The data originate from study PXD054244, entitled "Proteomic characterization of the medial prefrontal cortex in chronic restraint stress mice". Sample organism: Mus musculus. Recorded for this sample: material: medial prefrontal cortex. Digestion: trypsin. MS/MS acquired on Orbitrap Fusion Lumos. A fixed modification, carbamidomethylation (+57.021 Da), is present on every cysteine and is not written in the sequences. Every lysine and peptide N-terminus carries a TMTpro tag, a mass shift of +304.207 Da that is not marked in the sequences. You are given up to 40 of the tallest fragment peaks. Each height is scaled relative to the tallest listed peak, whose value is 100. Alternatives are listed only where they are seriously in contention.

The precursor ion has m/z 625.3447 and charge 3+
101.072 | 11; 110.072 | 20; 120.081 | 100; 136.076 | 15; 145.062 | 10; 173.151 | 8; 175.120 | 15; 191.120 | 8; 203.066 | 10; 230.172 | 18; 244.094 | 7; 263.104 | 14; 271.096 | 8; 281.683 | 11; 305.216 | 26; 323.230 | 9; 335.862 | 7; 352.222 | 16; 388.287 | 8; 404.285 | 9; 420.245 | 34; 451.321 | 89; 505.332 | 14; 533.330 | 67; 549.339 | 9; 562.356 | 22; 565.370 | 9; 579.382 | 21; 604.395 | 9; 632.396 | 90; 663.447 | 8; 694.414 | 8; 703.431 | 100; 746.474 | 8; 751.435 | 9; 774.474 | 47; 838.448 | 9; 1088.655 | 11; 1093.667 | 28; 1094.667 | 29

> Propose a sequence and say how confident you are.
DLVAAFDSGDQK, 0.99

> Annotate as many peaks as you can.
451.321: y1+, 579.382: y2+, 694.414: y3+, 751.435: y4+, 838.448: y5+, 420.245: b1+, 533.330: b2+, 632.396: b3+, 703.431: b4+, 774.474: b5+, 562.356: y2-NH3+, 281.683: y2-NH3++, 505.332: a2+, 604.395: a3+, 746.474: a5+, 145.062: internal SG, 203.066: internal DS, 244.094: internal DQ, 263.104: internal FD, 101.072: Q immonium, 120.081: F immonium, 305.216: tag ion

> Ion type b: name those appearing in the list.
b1, b2, b3, b4 and b5.

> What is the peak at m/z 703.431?
m/z 703.431 represents b4+, namely the first 4 residues (DLVA), charge 1+.

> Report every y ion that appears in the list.
y1, y2, y3, y4 and y5.